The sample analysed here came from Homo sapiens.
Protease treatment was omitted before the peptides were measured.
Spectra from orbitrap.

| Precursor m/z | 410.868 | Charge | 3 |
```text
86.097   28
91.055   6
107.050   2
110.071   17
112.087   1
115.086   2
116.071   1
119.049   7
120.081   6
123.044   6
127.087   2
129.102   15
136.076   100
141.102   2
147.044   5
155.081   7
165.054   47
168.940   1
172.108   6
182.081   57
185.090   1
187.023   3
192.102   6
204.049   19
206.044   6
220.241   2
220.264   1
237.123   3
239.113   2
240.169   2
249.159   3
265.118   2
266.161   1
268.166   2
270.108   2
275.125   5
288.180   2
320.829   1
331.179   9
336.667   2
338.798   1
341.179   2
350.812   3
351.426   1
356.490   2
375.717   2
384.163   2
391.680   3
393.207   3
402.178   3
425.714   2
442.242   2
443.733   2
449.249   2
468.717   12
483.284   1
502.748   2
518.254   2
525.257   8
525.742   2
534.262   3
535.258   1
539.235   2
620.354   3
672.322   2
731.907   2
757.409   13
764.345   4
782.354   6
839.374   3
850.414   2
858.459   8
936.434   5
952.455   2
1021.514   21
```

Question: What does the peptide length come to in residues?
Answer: It has 10 residues.

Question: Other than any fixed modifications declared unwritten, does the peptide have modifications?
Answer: None.

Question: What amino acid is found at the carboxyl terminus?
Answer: Tyrosine (Y).

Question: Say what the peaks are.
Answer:
mz,ion
86.097,immonium L/I
110.071,immonium H
127.087,internal-PG-CO
136.076,immonium Y
155.081,internal-PG
182.081,y1
237.123,a2
239.113,internal-TH
265.118,b2
266.161,internal-HK
268.166,internal-PGI
270.108,internal-DPG
275.125,internal-HH
341.179,internal-KDP
384.163,b3-H2O
391.680,b6²⁺
402.178,b3
468.717,b8²⁺
525.257,b9²⁺
534.262,y9²⁺
539.235,b4
764.345,b6-H2O
782.354,b6
936.434,b8

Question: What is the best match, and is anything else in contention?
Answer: YTHHKDPGIY
Probability correct: 99%